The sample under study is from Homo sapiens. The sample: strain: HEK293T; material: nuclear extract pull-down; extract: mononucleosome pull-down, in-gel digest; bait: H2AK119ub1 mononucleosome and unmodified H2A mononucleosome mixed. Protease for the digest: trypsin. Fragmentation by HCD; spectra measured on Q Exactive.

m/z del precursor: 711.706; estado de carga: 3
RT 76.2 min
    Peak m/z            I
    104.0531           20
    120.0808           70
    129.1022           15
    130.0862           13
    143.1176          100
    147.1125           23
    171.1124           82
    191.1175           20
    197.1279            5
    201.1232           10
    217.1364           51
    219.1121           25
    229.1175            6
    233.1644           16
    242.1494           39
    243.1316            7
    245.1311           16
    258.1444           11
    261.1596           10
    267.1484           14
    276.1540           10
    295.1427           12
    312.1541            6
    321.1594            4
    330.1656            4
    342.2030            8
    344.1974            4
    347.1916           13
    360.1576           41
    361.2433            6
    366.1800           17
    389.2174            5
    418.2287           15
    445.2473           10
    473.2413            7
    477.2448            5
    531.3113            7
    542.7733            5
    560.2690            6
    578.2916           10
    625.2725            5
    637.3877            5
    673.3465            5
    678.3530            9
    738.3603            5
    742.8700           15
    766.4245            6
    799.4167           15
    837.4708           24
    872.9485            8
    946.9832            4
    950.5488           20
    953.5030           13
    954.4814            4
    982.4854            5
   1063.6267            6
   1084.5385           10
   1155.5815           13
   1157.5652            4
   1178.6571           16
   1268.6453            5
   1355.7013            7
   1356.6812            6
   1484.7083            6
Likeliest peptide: AVAFFLESIAMH[+57.0215]DIIAAEK (0.45); alternatively AVAFFLESIAMHD[+57.0215]IIAAEK (0.30)
Measured neutral mass: 2132.096 Da
Labelled peaks (top candidate):
immonium M 104.0531
immonium F 120.0808
y1-18 129.1022
y1-17 130.0862
a2 143.1176
y1 147.1125
b2 171.1124
int AF-28 191.1175
int SI 201.1232
int AF 219.1121
int DI 229.1175
int FL-28 233.1644
b3 242.1494
int LE 243.1316
y2-18 258.1444
int FL 261.1596
int FF-28 267.1484
y2 276.1540
int FF 295.1427
y3-17 330.1656
int DII 342.2030
y3 347.1916
int AFF 366.1800
b4 389.2174
y4 418.2287
y5 531.3113
y9^2 542.7733
y10^2 578.2916
y12^2 678.3530
y13^2 742.8700
y14^2 799.4167
y15^2 872.9485
y8 953.5030
y9 1084.5385
y10 1155.5815
y12 1355.7013
b12-18 1356.6812